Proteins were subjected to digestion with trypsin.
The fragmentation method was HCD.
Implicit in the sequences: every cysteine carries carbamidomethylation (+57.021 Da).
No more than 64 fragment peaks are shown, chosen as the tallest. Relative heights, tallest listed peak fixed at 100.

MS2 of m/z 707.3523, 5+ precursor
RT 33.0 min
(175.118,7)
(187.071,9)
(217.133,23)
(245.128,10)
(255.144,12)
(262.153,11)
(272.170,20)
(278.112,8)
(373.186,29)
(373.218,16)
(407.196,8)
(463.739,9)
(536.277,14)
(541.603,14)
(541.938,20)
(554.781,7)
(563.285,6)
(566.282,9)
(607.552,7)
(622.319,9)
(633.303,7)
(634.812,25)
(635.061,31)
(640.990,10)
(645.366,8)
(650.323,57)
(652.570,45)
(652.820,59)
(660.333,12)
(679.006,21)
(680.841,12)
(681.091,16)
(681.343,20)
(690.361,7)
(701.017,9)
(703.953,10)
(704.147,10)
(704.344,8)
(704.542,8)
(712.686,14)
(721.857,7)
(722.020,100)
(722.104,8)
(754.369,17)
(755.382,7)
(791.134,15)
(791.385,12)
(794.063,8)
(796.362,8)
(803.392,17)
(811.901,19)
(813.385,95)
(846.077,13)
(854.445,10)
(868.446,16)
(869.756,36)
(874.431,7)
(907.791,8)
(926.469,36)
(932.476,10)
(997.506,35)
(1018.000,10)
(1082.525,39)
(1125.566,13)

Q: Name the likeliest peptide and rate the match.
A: SSNKPQRPVFTHENIQGGGEPFQALYNYTPR
Reliability: 0.99

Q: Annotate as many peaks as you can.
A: 175.118 [y1], 187.071 [int. GE], 217.133 [int. PF-CO], 245.128 [int. PF], 255.144 [y2-NH3], 272.170 [y2], 278.112 [int. YN], 373.186 [int. PFQ], 373.218 [y3], 407.196 [y6²⁺], 463.739 [y7²⁺], 536.277 [y4], 541.603 [b14³⁺], 541.938 [b14³⁺ M+1], 563.285 [y9²⁺], 633.303 [y5-NH3], 640.990 [b17³⁺], 650.323 [y5], 679.006 [b19³⁺], 690.361 [b12²⁺], 722.020 [b20³⁺], 754.369 [b21³⁺], 796.362 [y6-NH3], 803.392 [b22³⁺], 811.901 [b14²⁺], 813.385 [y6], 846.077 [b23³⁺], 868.446 [b15²⁺], 869.756 [b24³⁺], 926.469 [y7], 932.476 [b16²⁺], 997.506 [y8], 1018.000 [b19²⁺], 1082.525 [b20²⁺], 1125.566 [y9]